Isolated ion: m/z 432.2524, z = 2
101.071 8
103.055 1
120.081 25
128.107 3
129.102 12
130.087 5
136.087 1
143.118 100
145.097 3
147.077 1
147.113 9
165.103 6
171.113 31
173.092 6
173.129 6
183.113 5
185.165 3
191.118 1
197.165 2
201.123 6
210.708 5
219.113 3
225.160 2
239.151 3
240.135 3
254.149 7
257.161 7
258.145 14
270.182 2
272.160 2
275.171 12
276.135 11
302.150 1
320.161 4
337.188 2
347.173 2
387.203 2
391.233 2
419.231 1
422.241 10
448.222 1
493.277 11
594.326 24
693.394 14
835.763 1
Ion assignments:
ion	m/z
y1 +K	147.113
y2 +Q	275.171
y3 +F	422.241
y4 +A	493.277
y5 +T	594.326
y6 +V	693.394
b2 +GL	171.113
b3 +V	270.182
y1-H2O	129.102
y1-NH3	130.087
y2-H2O	257.161
y2-NH3	258.145
a2	143.118
internal TA-CO	145.097
internal TA	173.092
internal VT-CO	173.129
internal VT-H2O	183.113
internal AF-CO	191.118
internal VT	201.123
internal AF	219.113
internal VTA-H2O	254.149
internal VTA	272.160
internal FQ	276.135
internal TAF-H2O	302.150
internal TAF	320.161
internal AFQ	347.173
internal VTAF	419.231
internal TAFQ	448.222
Imm-Q	101.071
Imm-F	120.081
Hits: {"GLVTAFQK": 0.99}
PTMs: none; Calculated mass: 862.4913 Da; Bond coverage: 6 of 7; Precursor neutral mass: 862.490 Da

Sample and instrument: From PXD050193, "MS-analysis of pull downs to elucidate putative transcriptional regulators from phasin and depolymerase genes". The sample analysed here came from Cupriavidus necator H16. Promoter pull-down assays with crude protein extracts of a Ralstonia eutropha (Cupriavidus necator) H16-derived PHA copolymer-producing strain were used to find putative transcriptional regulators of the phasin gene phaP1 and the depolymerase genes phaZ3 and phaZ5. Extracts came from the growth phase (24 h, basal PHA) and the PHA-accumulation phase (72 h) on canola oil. Cleaved with trypsin. The mass spectrometer used for acquisition was Q Exactive HF. Fragment m/z values are singly charged equivalents where a charge could be assigned, and as recorded otherwise.